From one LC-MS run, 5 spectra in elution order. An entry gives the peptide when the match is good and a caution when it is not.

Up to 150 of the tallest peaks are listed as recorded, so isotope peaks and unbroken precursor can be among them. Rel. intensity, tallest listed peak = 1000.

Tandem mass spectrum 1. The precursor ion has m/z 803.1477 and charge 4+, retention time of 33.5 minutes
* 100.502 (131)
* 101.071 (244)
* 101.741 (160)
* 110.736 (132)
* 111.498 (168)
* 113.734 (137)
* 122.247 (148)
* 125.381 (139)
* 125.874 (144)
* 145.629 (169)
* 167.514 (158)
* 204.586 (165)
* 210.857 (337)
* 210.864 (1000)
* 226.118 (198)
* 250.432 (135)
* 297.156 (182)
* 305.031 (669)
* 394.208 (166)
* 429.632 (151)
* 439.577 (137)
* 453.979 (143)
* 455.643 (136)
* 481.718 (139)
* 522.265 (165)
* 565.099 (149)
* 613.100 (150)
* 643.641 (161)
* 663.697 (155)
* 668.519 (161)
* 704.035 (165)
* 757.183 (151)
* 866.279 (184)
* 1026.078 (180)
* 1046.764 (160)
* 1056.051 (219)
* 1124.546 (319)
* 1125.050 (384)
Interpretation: none found

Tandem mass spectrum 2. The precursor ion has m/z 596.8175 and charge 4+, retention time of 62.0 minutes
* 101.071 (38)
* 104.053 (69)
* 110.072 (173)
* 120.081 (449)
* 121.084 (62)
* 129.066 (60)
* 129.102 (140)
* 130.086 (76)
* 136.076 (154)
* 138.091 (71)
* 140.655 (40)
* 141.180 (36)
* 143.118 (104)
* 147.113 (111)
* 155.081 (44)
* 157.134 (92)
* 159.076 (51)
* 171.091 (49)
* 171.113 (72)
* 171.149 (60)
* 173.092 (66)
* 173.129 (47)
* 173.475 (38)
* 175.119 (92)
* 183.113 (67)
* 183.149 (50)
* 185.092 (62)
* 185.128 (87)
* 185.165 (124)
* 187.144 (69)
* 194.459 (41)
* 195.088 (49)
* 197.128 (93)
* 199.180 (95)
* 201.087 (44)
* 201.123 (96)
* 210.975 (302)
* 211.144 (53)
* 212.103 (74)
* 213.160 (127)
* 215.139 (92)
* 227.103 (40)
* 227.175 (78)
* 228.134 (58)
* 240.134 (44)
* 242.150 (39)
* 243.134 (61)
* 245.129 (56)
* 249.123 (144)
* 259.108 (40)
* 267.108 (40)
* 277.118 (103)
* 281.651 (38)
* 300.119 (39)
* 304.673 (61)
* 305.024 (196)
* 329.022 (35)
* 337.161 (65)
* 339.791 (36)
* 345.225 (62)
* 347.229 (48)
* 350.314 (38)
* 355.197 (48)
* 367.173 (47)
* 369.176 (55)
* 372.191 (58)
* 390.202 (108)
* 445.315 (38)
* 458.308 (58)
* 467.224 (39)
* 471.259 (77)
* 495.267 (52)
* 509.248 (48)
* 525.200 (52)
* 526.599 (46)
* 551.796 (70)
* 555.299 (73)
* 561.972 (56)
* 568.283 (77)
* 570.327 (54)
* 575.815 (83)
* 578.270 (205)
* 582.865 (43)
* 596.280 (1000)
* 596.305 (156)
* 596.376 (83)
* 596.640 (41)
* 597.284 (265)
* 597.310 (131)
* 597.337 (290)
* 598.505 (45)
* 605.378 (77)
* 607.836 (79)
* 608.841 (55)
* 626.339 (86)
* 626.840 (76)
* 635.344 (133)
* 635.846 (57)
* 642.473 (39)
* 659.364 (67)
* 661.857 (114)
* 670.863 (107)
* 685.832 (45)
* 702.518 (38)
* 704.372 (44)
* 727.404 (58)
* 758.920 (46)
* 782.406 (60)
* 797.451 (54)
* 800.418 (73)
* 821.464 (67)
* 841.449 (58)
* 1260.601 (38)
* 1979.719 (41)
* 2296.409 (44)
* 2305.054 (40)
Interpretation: EFIVVDPMLATGGSAVEAIHSLK 90%
Peaks accounted for: F immonium 120.08, H immonium 110.07, a2+ 249.12, y1-H2O+ 129.10, y13++ 635.34, y14-H2O++ 661.86, y1+ 147.11, b3+ 390.20, y14++ 670.86, b2+ 277.12, y13-H2O++ 626.34, y12-H2O++ 575.82, b4-H2O+ 471.26, y1-NH3+ 130.09, y13-H2O++ 13C 626.84, b7+ 800.42, M immonium 104.05, F immonium 13C 121.08, b7-H2O+ 782.41, y15++ 727.40, b3-H2O+ 372.19, y17++ 841.45, y13++ 13C 635.85, b5-H2O+ 570.33, y7+ 797.45, y3+ 347.23, b2-H2O+ 259.11

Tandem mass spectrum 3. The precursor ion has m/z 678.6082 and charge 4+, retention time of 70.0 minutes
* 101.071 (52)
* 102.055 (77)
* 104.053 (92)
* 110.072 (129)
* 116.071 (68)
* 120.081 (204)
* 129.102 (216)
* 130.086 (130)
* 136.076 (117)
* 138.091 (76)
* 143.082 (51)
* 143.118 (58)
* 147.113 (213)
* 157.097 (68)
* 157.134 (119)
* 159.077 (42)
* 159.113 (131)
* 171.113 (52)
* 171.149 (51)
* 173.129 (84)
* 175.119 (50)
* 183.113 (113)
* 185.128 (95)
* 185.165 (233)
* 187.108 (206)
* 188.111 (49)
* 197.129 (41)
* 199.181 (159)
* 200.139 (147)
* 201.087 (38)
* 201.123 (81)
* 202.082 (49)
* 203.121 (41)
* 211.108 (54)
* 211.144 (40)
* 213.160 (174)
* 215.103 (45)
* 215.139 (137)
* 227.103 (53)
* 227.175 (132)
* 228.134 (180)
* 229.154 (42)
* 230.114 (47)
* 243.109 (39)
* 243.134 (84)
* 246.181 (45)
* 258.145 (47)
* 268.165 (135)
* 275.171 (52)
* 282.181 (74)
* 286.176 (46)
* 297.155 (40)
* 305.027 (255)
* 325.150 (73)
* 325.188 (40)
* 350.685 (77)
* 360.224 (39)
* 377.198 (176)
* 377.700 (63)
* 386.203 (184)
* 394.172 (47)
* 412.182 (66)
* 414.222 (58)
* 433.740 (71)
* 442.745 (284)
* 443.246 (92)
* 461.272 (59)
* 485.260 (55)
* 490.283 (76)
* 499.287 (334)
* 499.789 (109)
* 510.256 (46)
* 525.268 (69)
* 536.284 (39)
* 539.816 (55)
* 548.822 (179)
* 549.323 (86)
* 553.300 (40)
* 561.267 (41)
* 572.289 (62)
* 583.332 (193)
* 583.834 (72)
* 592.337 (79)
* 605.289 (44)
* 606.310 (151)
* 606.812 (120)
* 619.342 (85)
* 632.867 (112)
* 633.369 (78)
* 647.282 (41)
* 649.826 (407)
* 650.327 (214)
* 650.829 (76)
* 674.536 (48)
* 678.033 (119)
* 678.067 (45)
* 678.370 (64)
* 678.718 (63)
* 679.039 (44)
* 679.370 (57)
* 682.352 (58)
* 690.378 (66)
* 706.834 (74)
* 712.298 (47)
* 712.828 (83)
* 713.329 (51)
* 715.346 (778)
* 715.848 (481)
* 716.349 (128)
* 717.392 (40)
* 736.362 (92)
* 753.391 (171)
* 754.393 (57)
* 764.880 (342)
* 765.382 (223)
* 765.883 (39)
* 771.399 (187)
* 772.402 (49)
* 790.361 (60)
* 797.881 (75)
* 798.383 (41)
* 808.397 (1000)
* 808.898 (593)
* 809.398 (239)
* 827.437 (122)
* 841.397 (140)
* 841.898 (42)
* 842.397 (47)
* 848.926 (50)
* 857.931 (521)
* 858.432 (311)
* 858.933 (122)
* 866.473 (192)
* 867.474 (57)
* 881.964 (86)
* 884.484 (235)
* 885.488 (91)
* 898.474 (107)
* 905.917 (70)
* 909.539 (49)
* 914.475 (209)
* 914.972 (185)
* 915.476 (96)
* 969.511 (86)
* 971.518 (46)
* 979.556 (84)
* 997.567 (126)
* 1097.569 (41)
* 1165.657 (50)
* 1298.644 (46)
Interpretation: QVGGSIGTALLVSVMSNQAAHAGTTNVK 99%
Peaks accounted for: y16++ 808.40, y14++ 715.35, y16++ 13C 808.90, y17++ 857.93, y14++ 13C 715.85, y13++ 649.83, y15++ 764.88, y17++ 13C 858.43, y16++ 13C2 809.40, b10+ 884.48, LV-CO internal 185.17, y15++ 13C 765.38, y1-H2O+ 129.10, y13++ 13C 650.33, y1+ 147.11, y18++ 914.48, VS internal 187.11, b10-H2O+ 866.47, b9+ 771.40, y18++ 13C 914.97, b2+ 228.13, LV internal 213.16, b9-H2O+ 753.39, LL-CO internal 199.18, y12++ 606.31, a2+ 200.14, TAL-H2O internal 268.17, LL internal 227.18, VS-CO internal 159.11, y1-NH3+ 130.09, H immonium 110.07, y14++ 13C2 716.35, b11+ 997.57, y8+ 827.44, y17++ 13C2 858.93, y12++ 13C 606.81, AL-CO internal 157.13, SI-H2O internal 183.11, y9+ 898.47, y18++ 13C2 915.48, AL internal 185.13, M immonium 104.05, b10+ 13C 885.49, y10+ 969.51, y6+ 619.34, b11-H2O+ 979.56, SI-CO internal 173.13, SI internal 201.12, y13++ 13C2 650.83, y14-NH3++ 706.83, b4-NH3+ 325.15, b6-NH3+ 525.27, VG internal 157.10, y7+ 690.38, b5-NH3+ 412.18, y17+++ 572.29, y4+ 461.27, IG-CO internal 143.12, y8++ 414.22, b8-H2O+ 682.35, b9-H2O+ 13C 754.39, b10-H2O+ 13C 867.47, y10++ 485.26, b2-NH3+ 211.11, a1+ 101.07, IG internal 171.11, AA internal 143.08, y17-H2O++ 848.93, b13-H2O+ 1165.66, b9+ 13C 772.40, SN internal 202.08, VS internal 13C 188.11, GSI internal 258.15, GTA internal 230.11, y15+++ 510.26, y13+ 1298.64, TAL internal 286.18, y2+ 246.18, GT internal 159.08, y2-NH3+ 229.15, y11+ 1097.57, NQ internal 243.11, y3+ 360.22, y15++ 13C2 765.88

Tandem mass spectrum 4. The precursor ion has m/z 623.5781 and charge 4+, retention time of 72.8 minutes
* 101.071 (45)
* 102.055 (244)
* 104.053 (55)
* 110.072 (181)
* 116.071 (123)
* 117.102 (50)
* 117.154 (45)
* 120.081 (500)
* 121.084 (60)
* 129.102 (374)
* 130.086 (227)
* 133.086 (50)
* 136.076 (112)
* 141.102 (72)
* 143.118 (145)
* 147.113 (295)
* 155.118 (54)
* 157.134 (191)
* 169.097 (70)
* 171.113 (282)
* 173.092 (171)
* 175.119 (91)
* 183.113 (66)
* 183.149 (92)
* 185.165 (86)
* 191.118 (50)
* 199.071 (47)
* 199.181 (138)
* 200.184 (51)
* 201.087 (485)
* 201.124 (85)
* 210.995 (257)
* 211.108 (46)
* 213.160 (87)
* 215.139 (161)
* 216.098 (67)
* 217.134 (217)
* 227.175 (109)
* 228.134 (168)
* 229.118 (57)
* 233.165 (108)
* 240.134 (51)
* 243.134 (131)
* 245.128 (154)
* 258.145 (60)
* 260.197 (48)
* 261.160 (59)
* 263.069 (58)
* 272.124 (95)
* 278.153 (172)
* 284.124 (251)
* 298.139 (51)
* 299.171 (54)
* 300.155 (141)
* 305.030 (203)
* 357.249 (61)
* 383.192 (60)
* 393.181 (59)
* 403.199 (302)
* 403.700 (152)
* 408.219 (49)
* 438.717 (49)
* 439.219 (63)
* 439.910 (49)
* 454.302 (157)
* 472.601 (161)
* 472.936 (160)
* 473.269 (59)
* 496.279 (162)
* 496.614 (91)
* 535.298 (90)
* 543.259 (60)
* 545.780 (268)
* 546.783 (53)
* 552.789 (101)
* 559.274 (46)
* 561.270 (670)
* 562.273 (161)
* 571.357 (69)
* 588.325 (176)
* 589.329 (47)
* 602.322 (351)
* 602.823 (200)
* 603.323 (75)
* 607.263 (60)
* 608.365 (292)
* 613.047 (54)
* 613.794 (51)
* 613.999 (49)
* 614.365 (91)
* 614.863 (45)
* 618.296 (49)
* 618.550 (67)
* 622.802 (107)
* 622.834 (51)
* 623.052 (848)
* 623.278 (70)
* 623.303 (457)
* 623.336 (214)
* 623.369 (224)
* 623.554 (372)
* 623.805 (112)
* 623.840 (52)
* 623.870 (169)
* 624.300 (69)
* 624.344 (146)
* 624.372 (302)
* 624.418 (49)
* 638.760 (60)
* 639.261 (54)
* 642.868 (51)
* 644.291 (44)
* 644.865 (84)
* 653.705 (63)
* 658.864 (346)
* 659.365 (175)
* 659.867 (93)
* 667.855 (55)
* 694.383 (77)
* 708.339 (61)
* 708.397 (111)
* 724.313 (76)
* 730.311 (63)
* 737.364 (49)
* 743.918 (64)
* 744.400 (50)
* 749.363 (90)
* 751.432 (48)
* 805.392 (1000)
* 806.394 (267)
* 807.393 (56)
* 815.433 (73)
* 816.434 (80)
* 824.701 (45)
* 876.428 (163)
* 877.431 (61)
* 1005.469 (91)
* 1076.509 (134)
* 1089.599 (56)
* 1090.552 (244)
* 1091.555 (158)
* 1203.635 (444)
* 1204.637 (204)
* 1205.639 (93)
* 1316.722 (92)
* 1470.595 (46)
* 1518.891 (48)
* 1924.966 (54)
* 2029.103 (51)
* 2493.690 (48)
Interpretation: VQAVHPITDELIVAEAPFPADMK 99%
Peaks accounted for: y7+ 805.39, y5+ 561.27, F immonium 120.08, AE internal 201.09, b11+ 1203.64, y1-H2O+ 129.10, b11++ 602.32, b12++ 658.86, y7++ 403.20, y1+ 147.11, AV internal 171.11, b10++ 545.78, y7+ 13C 806.39, PAD internal 284.12, E immonium 102.06, b10+ 1090.55, y1-NH3+ 130.09, PF-CO internal 217.13, b11+ 13C 1204.64, b11++ 13C 602.82, H immonium 110.07, b12++ 13C 659.37, y2+ 278.15, AE-CO internal 173.09, b2+ 228.13, y8+ 876.43, IT internal 215.14, y5+ 13C 562.27, b10+ 13C 1091.56, PF internal 245.13, y7++ 13C 403.70, AV-CO internal 143.12, VAE internal 300.16, LI-CO internal 199.18, y10+ 1076.51, EL internal 243.13, b13++ 708.40, LI internal 227.18, AEA internal 272.12, b12++ 13C2 659.87, b11+ 13C2 1205.64, b12+ 1316.72, y9+ 1005.47, b5+ 535.30, IV internal 213.16, IV-CO internal 185.17, b11++ 13C2 603.32, AP-CO internal 141.10, AP internal 169.10, b14++ 743.92, y8+ 13C 877.43, y6+ 708.34, y5-H2O+ 543.26, F immonium 13C 121.08, y3+ 393.18, y7+ 13C2 807.39, M immonium 104.05, b3+ 299.17, EAP internal 298.14, LI-CO internal 13C 200.18, y8++ 438.72, b2-NH3+ 211.11, Q immonium 101.07

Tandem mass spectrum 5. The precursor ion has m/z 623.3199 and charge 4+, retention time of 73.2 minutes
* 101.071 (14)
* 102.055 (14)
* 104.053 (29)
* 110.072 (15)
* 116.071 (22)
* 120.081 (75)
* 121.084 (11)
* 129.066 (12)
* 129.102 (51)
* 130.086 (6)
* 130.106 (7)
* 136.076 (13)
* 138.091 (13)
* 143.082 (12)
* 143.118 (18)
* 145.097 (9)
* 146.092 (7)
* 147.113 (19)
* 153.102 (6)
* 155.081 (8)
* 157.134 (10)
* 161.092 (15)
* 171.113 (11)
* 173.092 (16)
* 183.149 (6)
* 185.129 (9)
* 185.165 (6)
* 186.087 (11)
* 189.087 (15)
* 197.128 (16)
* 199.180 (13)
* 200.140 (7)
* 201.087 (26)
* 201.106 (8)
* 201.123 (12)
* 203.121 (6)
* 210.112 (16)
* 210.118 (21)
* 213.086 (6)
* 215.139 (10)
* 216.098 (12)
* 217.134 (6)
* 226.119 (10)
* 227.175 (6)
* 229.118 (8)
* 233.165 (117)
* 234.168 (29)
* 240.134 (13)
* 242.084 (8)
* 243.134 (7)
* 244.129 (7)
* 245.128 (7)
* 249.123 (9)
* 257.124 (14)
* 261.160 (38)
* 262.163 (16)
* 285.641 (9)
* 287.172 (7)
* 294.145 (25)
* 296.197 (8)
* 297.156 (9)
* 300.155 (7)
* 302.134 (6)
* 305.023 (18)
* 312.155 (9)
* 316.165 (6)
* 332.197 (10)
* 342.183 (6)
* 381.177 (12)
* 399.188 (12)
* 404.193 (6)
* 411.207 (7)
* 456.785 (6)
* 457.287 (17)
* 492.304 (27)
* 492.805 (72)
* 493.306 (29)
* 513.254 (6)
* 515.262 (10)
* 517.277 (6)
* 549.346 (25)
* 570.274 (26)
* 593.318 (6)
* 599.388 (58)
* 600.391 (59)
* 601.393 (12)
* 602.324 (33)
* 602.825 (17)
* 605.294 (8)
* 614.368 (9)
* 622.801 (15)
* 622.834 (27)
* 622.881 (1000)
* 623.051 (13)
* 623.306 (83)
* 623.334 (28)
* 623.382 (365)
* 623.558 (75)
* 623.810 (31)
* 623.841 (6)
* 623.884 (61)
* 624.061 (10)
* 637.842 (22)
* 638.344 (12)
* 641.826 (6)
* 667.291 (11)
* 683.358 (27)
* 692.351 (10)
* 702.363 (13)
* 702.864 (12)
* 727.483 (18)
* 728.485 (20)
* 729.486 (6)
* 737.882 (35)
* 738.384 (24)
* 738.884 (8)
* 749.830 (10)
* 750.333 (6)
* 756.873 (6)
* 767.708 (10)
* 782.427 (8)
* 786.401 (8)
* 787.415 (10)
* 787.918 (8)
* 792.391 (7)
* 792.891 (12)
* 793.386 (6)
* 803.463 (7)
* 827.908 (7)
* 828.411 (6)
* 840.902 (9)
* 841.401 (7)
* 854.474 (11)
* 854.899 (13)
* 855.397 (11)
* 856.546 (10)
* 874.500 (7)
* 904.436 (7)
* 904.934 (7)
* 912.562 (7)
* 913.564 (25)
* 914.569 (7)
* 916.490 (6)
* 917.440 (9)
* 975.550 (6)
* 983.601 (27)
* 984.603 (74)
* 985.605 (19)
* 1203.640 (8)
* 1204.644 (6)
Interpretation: ATALQTAEMVAEAPMTAAALESGKK 90%
Peaks accounted for: y1-H2O+ 129.10, y15++ 737.88, y12++ 602.32, M immonium 104.05, y15++ 13C 738.38, y13++ 637.84, y1+ 147.11, y12++ 13C 602.83, b2+ 173.09, E immonium 102.06, Q immonium 101.07, y14++ 702.36, y13++ 13C 638.34, y14++ 13C 702.86, y16++ 787.42, b3-H2O+ 226.12, a2+ 145.10, b9+ 917.44, y12+ 1203.64, b2-H2O+ 155.08, y16++ 13C 787.92, y15++ 13C2 738.88, b8+ 786.40, b3+ 244.13, y1-H2O+ 13C 130.11, y8+ 803.46, y9+ 874.50, y10+ 975.55, y12-H2O++ 593.32, y12+ 13C 1204.64, y1-NH3+ 130.09

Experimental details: Organism of origin: Bacillus subtilis subsp. subtilis str. 168. Whole-cell crosslinking mass spectrometry maps protein-protein interactions in Bacillus subtilis. Cells were crosslinked in suspension with the cleavable crosslinker DSSO, lysed, and this dataset covers the cell debris (insoluble) proteome, digested, enriched and fractionated by strong cation exchange and peptide size exclusion chromatography. Interactions were used to validate AlphaFold-Multimer structural models. Sample details: strain: 168; material: cell debris (insoluble fraction); treatment: in-cell crosslinking with DSSO; fraction: SCX 3, SEC 7. Protein cleavage by trypsin. Instrument used: Q Exactive HF.